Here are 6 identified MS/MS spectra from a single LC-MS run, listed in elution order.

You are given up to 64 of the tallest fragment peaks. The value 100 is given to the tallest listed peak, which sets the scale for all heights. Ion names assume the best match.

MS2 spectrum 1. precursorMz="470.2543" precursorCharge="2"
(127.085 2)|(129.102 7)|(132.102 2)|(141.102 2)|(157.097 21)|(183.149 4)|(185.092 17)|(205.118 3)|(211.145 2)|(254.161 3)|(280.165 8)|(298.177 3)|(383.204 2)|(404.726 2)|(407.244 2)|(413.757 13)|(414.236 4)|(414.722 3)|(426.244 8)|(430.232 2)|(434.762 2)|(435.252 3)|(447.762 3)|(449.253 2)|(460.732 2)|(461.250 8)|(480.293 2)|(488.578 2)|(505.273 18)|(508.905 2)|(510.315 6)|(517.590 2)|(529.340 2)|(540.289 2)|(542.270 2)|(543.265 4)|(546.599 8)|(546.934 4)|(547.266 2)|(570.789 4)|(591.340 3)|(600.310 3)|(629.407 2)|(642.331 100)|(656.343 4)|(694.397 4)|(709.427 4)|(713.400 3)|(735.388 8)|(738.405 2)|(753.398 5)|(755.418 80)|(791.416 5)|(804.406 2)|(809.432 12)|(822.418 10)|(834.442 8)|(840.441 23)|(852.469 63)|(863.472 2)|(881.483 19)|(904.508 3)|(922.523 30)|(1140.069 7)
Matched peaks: {"205.118": "y2+", "505.273": "y5+", "642.331": "y6+", "755.418": "y7+", "852.469": "y8+", "185.092": "b2+", "298.177": "b3+", "591.340": "b5+", "735.388": "b7+", "822.418": "b8+", "280.165": "b3-H2O+", "804.406": "b8-H2O+", "157.097": "a2+", "461.250": "precursor-H2O++", "183.149": "internal PL-CO", "211.145": "internal PL"}
Putative IDs:
1) SPLHRSGSV - 0.99

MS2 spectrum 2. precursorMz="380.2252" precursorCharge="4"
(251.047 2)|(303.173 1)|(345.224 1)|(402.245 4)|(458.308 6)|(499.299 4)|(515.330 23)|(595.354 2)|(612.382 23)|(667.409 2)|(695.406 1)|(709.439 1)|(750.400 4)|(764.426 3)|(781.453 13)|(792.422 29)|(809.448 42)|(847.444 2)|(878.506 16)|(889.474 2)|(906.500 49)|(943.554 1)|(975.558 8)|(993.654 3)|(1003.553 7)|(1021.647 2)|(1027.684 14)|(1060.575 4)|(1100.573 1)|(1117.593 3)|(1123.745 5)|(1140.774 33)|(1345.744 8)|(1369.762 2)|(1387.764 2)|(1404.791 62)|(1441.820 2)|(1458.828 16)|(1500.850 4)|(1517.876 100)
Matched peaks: {"458.308": "y4+", "515.330": "y5+", "612.382": "y6+", "709.439": "y7+", "695.406": "b5+", "809.448": "b7+", "906.500": "b8+", "1003.553": "b9+", "1060.575": "b10+", "1117.593": "b11+", "595.354": "y6-NH3+", "792.422": "b7-NH3+", "889.474": "b8-NH3+", "1100.573": "b11-NH3+", "1369.762": "b13-NH3+", "667.409": "a5+", "781.453": "a7+", "878.506": "a8+", "975.558": "a9+", "1517.876": "precursor+"}
Putative IDs:
1) RPRREGGPPGGLRL - 0.90

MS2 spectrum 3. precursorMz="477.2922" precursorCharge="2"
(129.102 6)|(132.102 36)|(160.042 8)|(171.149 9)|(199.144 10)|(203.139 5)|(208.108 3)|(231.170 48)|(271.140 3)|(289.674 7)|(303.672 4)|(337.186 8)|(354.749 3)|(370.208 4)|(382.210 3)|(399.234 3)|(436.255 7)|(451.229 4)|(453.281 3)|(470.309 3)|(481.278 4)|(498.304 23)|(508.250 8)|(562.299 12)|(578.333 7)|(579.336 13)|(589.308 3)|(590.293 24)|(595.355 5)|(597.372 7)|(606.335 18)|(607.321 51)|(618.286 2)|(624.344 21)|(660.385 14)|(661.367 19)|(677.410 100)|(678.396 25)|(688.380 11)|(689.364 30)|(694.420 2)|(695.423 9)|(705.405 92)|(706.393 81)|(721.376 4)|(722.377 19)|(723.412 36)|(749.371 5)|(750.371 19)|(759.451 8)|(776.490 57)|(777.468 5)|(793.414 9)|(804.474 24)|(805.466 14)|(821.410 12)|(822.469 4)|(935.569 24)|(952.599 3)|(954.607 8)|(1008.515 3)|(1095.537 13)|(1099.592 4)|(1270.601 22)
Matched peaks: {"132.102": "y1+", "231.170": "y2+", "624.344": "b6+", "723.412": "b7+", "208.108": "b2-H2O+", "337.186": "b3-NH3+", "451.229": "b4-NH3+", "508.250": "b5-NH3+", "606.335": "b6-H2O+", "607.321": "b6-NH3+", "303.672": "b6-H2O++", "705.405": "b7-H2O+", "706.393": "b7-NH3+", "804.474": "b8-H2O+", "171.149": "internal VV-CO", "199.144": "internal VV", "271.140": "internal NGV", "370.208": "internal NGVV", "399.234": "internal KNGV", "595.355": "internal PKNGVV"}
Putative IDs:
1) QPKNGVVVL - 0.90

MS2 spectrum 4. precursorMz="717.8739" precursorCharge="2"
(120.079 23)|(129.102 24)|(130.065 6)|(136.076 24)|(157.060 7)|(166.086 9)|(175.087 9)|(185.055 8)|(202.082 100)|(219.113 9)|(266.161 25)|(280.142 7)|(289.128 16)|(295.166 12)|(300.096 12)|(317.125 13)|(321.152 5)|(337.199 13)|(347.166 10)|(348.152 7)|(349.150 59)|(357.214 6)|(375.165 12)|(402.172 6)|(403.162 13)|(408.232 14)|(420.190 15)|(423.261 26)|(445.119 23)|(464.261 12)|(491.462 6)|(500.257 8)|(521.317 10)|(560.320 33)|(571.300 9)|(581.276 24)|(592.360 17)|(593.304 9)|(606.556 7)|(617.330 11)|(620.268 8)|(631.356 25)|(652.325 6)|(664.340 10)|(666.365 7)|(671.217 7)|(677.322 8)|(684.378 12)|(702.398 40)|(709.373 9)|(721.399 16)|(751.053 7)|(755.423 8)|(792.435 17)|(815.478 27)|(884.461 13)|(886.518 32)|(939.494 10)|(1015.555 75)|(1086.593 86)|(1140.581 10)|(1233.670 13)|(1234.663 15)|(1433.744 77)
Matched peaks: {"295.166": "y2+", "423.261": "y3+", "560.320": "y4+", "631.356": "y5+", "702.398": "y6+", "815.478": "y7+", "886.518": "y8+", "1015.555": "y9+", "1086.593": "y10+", "1233.670": "y11+", "617.330": "y11++", "202.082": "b2+", "349.150": "b3+", "420.190": "b4+", "620.268": "b6+", "1140.581": "b11+", "652.325": "b12++", "185.055": "b2-NH3+", "402.172": "b4-H2O+", "403.162": "b4-NH3+", "321.152": "a3+", "219.113": "internal FA", "266.161": "internal HK", "280.142": "internal AAH", "337.199": "internal AHK", "408.232": "internal AAHK", "120.079": "immonium F", "136.076": "immonium Y", "1234.663": "y11+ 13C"}
Putative IDs:
1) SNFAEALAAHKYL - 0.99

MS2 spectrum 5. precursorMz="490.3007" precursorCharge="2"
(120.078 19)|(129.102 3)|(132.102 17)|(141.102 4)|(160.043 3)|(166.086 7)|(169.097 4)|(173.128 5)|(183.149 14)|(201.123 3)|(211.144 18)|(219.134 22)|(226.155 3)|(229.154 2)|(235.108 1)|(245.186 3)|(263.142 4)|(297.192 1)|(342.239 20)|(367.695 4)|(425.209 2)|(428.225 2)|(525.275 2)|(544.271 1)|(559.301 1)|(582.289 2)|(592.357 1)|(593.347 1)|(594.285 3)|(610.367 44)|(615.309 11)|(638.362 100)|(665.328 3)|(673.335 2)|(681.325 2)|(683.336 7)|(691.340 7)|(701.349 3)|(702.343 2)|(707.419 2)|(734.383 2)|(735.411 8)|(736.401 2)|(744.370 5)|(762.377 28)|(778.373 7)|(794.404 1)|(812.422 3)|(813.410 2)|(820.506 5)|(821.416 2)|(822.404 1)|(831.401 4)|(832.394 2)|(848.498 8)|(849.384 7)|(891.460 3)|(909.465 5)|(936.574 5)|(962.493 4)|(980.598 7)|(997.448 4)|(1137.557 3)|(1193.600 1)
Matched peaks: {"132.102": "y1+", "245.186": "y2+", "342.239": "y3+", "428.225": "b4+", "525.275": "b5+", "263.142": "b5++", "638.362": "b6+", "735.411": "b7+", "848.498": "b8+", "610.367": "a6+", "707.419": "a7+", "820.506": "a8+"}
Putative IDs:
1) RPSSPIPLL - 0.90
2) PRPSSLPIL - 0.05

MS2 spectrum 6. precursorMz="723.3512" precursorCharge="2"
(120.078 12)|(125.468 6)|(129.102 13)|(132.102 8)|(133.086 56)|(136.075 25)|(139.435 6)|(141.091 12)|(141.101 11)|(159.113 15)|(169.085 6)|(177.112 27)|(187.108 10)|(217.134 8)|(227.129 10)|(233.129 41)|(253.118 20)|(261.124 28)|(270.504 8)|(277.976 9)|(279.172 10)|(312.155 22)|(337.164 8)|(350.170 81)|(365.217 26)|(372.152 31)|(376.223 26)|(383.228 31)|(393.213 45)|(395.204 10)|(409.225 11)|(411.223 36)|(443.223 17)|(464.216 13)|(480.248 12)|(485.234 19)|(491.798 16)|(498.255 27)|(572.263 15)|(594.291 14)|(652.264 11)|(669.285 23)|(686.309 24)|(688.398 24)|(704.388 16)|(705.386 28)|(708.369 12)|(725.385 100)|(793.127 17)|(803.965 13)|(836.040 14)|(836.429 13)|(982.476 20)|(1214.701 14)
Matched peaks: {"253.118": "y2+", "350.170": "y3+", "464.216": "y4+", "312.155": "b3+", "411.223": "b4+", "498.255": "b5+", "725.385": "b7+", "982.476": "b9+", "393.213": "b4-H2O+", "480.248": "b5-H2O+", "594.291": "b6-H2O+", "383.228": "a4+", "372.152": "internal QEN", "443.223": "internal SNLQ", "485.234": "internal NLQE", "136.075": "immonium Y"}
Putative IDs:
1) [Gln->pyro-Glu]-QLSVSNLQENPYA - 0.99

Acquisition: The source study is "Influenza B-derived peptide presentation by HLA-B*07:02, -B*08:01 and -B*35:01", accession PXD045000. The sample under study is from Homo sapiens. The sample: strain: C1R.B*07:02; material: B-lymphoblastoid cells; genotype: transfected with HLA-B*07:02; treatment: uninfected; extract: HLA class I peptides immunopurified with W6/32 antibody; fraction: pool 6. The peptides were not produced by a protease digestion step. The instrument used was Q Exactive.